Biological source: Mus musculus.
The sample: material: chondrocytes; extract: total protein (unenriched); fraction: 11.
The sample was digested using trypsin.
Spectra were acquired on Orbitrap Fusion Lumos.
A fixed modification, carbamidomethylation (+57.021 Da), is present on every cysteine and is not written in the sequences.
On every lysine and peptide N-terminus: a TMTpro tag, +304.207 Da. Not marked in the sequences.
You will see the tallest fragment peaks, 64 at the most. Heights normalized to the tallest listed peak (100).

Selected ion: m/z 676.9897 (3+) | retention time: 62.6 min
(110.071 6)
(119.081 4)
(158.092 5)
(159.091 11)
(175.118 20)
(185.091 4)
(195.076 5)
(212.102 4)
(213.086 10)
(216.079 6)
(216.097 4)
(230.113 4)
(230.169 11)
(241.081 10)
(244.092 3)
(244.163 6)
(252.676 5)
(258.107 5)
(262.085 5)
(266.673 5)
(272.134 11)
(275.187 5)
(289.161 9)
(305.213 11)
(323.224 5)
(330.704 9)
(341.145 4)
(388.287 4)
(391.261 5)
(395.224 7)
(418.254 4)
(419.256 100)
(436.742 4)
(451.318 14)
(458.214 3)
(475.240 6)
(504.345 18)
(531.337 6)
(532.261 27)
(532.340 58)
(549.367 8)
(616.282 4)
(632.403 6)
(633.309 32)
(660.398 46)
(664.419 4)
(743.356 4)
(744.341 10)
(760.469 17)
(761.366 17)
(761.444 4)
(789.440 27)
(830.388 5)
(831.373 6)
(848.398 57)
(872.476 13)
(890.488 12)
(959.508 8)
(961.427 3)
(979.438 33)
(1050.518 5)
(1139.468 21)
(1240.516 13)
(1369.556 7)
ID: NIQETCMSQTGWNR
ID confidence: firm, 99%
Molecular formula: C77[13C]7H134N24[15N]2O28S2; Precursor mass error: -0.3 ppm; Matched intensity: 78%; Bond coverage: 13 of 13; Protein: Glucose-6-phosphate 1-dehydrogenase X (G6pdx, Q00612)
What each peak is:
175.118	y1
289.161	y2
475.240	y3
532.261	y4
633.309	y5
761.366	y6
848.398	y7
979.438	y8
1139.468	y9
1240.516	y10
1369.556	y11
419.256	b1
532.340	b2
660.398	b3
789.440	b4
890.488	b5
1050.518	b6
158.092	y1-NH3
272.134	y2-NH3
458.214	y3-NH3
616.282	y5-NH3
743.356	y6-H2O
744.341	y6-NH3
830.388	y7-H2O
831.373	y7-NH3
961.427	y8-H2O
872.476	b5-H2O
391.261	a1
504.345	a2
632.403	a3
761.444	a4
212.102	internal QT-H2O
216.097	internal SQ
230.113	internal QT
258.107	internal QE
262.085	internal TC
159.091	W immonium
305.213	tag ion